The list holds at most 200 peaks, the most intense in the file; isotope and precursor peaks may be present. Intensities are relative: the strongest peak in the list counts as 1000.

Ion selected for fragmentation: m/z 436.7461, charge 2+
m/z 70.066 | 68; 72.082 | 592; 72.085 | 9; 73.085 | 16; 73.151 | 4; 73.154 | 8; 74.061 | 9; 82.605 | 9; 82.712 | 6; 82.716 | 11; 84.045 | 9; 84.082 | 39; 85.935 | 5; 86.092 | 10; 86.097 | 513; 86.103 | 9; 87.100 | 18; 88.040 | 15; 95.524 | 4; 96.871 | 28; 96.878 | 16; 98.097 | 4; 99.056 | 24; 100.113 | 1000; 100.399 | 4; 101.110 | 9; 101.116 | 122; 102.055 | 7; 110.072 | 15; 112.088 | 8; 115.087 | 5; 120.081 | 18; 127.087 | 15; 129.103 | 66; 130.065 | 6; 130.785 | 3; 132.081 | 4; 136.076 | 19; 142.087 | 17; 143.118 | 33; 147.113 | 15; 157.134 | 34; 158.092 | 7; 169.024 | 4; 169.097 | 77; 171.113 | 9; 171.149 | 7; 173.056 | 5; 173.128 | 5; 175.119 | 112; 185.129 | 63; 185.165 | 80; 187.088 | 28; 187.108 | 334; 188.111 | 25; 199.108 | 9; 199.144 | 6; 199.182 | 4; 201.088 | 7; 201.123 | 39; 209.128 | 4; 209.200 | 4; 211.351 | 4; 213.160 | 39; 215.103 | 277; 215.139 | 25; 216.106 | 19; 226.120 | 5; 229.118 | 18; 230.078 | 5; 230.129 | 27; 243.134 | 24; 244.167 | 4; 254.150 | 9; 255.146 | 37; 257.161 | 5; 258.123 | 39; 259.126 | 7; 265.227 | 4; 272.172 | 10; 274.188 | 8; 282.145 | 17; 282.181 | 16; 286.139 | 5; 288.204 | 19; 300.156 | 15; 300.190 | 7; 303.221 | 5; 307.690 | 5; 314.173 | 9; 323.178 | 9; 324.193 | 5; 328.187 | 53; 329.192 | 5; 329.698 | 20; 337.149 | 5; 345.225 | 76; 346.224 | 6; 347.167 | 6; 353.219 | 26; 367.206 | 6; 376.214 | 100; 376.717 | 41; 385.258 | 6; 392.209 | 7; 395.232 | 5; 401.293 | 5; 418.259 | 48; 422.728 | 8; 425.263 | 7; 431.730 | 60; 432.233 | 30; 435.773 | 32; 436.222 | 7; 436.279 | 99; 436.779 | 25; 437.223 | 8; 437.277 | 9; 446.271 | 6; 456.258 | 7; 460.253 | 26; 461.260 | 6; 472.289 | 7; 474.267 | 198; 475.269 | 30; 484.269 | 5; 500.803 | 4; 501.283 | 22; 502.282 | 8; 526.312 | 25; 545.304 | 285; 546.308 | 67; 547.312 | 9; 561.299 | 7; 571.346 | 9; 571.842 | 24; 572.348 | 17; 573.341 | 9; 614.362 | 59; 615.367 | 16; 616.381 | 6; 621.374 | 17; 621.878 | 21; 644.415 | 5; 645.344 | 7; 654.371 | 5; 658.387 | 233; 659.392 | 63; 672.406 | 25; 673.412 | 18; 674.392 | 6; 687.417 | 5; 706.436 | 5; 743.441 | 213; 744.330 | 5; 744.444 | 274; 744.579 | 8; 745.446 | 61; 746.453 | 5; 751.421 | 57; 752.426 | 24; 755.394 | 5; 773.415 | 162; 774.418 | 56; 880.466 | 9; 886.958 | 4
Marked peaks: 72.082 is imm(V), 86.097 is imm(L/I), 187.108 is a2, 545.304 is y5, 215.103 is b2, 658.387 is y6, 474.267 is y4, 773.415 is y7, 175.119 is y1, 345.225 is y3, 546.308 is y5 13C, 659.392 is y6 13C, 185.129 is int LA, 774.418 is y7 13C, 328.187 is b3, 201.123 is int DL-CO, 157.134 is int LA-CO, 143.118 is int AV-CO, 475.269 is y4 13C, 188.111 is a2 13C, 329.698 is y6^2+, 216.106 is b2 13C, 229.118 is int DL, 87.100 is imm(L/I) 13C, 73.085 is imm(V) 13C, 300.156 is int DLA, 88.040 is imm(D), 84.045 is imm(E-H2O), 171.113 is int AV, 314.173 is int LAE, 547.312 is y5 13C2, 112.088 is imm(R-NH3), 274.188 is y2, 102.055 is imm(E), 300.190 is a3, 158.092 is y1-NH3, 456.258 is y4-H2O, 201.088 is int AE, 329.192 is b3 13C, 257.161 is y2-NH3
Plausible peptides:
  VDLAEAVR [99%]
Mods: none | Monoisotopic mass: 871.4763 Da | Precursor mass error: +1.5 ppm | Measured neutral mass: 871.478 Da

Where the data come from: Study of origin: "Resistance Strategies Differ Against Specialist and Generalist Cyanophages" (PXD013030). Sample conditions: organism: Synechococcus; treatment: cyanophage infection. The digestion used trypsin. Data were collected with HCD fragmentation on Q Exactive.